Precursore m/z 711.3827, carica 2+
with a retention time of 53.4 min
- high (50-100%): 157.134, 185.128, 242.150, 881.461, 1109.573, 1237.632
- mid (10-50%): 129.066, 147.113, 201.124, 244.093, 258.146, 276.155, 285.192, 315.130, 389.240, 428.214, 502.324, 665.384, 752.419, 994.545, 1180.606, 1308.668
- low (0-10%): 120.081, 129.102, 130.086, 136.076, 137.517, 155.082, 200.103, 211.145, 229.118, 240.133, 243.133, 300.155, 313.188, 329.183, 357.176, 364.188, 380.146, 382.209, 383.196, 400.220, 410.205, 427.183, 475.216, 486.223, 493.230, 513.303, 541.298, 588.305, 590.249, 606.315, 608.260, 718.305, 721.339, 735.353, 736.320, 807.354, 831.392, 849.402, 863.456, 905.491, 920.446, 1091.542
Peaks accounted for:
- y1 +K, 147.11
- y2 +E, 276.16
- y3 +L, 389.24
- y4 +L, 502.32
- y5 +Y, 665.38
- y6 +S, 752.42
- y7 +E, 881.46
- y8 +I, 994.55
- y9 +D, 1109.57
- y10 +A, 1180.61
- y11 +G, 1237.63
- y12 +A, 1308.67
- b2 +LA, 185.13
- b3 +G, 242.15
- b4 +A, 313.19
- b5 +D, 428.21
- b6 +I, 541.30
- y1-H2O, 129.10
- y1-NH3, 130.09
- y2-H2O, 258.15
- y7-H2O, 863.46
- b5-H2O, 410.21
- a2, 157.13
- a4, 285.19
- a5, 400.22
- a6, 513.30
- int. AG, 129.07
- int. AGA, 200.10
- int. DI-CO, 201.12
- int. DI, 229.12
- int. IE, 243.13
- int. GAD, 244.09
- int. ADI, 300.16
- int. AGAD, 315.13
- int. GADI, 357.18
- int. SYL, 364.19
- int. ESY, 380.15
- int. IESY, 493.23
- imm(Y), 136.08
Suggested sequence: LAGADIESYLLEK
Probability correct: 99%
Other contenders: none found
PTMs: none
Mass error: +4.1 ppm
Share of listed intensity explained: 88%
Bond coverage: 12 of 12
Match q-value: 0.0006
Precursor neutral mass: 1420.751 Da

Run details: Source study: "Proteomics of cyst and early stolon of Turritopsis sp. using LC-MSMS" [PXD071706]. The protease here was trypsin. Instrument and fragmentation method: LTQ Orbitrap, HCD.